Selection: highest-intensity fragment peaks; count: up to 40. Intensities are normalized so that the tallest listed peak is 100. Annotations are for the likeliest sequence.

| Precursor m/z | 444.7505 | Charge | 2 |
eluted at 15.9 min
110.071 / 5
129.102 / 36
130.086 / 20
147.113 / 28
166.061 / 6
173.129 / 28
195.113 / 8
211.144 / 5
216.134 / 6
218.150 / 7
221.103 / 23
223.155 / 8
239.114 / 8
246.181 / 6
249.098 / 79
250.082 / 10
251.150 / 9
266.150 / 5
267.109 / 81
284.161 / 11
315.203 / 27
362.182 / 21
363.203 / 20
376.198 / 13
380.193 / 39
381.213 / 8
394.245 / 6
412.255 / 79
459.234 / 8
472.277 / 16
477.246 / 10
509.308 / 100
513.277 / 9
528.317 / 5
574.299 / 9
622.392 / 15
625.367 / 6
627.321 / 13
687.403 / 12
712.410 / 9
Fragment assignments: 147.11 is y1 +K, 218.15 is y2 +A, 315.20 is y3 +P, 412.26 is y4 +P, 509.31 is y5 +P, 622.39 is y6 +L, 267.11 is b2 +EH, 380.19 is b3 +L, 477.25 is b4 +P, 574.30 is b5 +P, 129.10 is y1-H2O, 130.09 is y1-NH3, 394.25 is y4-H2O, 249.10 is b2-H2O, 362.18 is b3-H2O, 459.23 is b4-H2O, 239.11 is a2, 195.11 is int. PP, 211.14 is int. LP, 223.16 is int. HL-CO, 251.15 is int. HL, 266.15 is int. PPA, 363.20 is int. PPPA, 110.07 is H immonium
Suggested sequence: EHLPPPAK, near certain, 99%
Mods: none; Error: -0.1 ppm; Bonds covered: 6 of 7; Protein: NADH-cytochrome b5 reductase 2 (CYB5R2, Q6BCY4); Location: 235-242; Taxon: Homo sapiens; Precursor neutral mass: 887.486 Da; Residues the ladder does not order: E1-H2

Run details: Sample species: Homo sapiens. Sample details: clinical group: histologically normal; time: adult; material: testis; extract: basic reversed-phase peptide fractionation; method: basic reversed-phase fractionation, LTQ Orbitrap Elite; fraction: 17. Peptides were generated by digestion with trypsin. Fragment ions were generated by HCD.